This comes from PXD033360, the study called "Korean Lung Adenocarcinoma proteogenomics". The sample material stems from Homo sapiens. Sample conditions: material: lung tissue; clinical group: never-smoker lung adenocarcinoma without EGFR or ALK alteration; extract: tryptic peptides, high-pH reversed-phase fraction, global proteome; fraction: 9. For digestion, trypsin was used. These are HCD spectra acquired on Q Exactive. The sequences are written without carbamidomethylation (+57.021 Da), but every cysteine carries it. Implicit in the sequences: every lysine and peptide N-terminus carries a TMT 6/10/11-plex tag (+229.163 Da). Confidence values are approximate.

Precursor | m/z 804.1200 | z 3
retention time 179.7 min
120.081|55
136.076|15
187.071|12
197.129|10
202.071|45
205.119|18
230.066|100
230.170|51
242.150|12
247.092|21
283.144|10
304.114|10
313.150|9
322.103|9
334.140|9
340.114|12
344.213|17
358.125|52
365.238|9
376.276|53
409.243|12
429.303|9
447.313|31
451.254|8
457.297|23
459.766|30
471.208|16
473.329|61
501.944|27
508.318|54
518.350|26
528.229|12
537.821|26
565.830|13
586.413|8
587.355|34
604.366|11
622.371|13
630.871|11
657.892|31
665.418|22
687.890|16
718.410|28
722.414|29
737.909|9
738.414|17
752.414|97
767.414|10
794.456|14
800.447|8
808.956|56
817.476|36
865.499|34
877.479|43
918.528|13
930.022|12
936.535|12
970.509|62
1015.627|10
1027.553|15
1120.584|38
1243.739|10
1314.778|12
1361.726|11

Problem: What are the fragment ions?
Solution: 376.276 [y1], 447.313 [y2], 518.350 [y3], 665.418 [y4], 794.456 [y5], 865.499 [y6], 936.535 [y7], 604.366 [b3], 718.410 [b4], 817.476 [b5], 918.528 [b6], 1120.584 [b8], 1361.726 [b10], 429.303 [y2-H2O], 459.766 [y7-H2O²⁺], 737.909 [y12-H2O²⁺], 800.447 [b5-NH3], 304.114 [TSD internal], 120.081 [immonium F], 230.170 [whole tag]

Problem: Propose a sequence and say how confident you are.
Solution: FVQNVTSDLQLAAEFAAK, probability 0.99

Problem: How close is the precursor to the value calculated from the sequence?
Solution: The expected m/z is 804.1176, making the error +3.0 ppm.

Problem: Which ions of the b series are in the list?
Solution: b3, b4, b5, b6, b8 and b10.